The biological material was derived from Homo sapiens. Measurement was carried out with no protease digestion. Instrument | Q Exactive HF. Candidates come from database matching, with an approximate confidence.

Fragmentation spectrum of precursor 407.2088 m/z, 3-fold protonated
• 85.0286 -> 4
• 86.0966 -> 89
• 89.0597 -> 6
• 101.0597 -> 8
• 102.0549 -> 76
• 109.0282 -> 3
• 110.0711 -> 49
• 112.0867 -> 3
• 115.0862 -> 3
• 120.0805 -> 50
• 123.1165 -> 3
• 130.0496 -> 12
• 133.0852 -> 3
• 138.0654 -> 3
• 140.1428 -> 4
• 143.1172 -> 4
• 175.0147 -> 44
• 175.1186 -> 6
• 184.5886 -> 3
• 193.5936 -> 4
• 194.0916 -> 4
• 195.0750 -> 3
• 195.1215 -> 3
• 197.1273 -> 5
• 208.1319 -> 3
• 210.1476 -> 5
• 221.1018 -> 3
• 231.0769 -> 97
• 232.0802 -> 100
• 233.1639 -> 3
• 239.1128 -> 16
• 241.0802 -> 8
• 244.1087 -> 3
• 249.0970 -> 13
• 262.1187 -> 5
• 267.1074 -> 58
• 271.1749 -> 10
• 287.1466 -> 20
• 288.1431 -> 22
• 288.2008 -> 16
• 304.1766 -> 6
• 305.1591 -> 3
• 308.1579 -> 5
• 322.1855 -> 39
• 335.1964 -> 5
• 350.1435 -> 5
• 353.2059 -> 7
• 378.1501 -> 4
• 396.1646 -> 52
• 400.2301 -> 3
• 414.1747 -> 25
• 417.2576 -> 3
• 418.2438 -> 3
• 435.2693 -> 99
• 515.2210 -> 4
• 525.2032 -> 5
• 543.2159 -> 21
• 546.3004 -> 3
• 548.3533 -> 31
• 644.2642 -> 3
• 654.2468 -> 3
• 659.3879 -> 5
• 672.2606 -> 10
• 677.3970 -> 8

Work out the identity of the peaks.
y2 +RL 288.2008
y3 +F 435.2693
y4 +L 548.3533
y5 +E 677.3970
b2 +HE 267.1074
b3 +F 414.1747
b4 +E 543.2159
b5 +E 672.2606
y2-NH3 271.1749
y3-H2O 417.2576
y3-NH3 418.2438
y5-H2O 659.3879
b2-H2O 249.0970
b3-H2O 396.1646
b4-H2O 525.2032
b5-H2O 654.2468
a2 239.1128
a4 515.2210
a5 644.2642
internal-FR 304.1766
internal-ELFR 546.3004
Imm-L/I 86.0966
Imm-E 102.0549
Imm-H 110.0711
Imm-R-NH3 112.0867
Imm-F 120.0805

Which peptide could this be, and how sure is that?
{"HEFEELFRL": "near certain"}

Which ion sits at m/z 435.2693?
The ion y3 gives the peak at m/z 435.2693; it corresponds to the last 3 residues (FRL), charge 1+.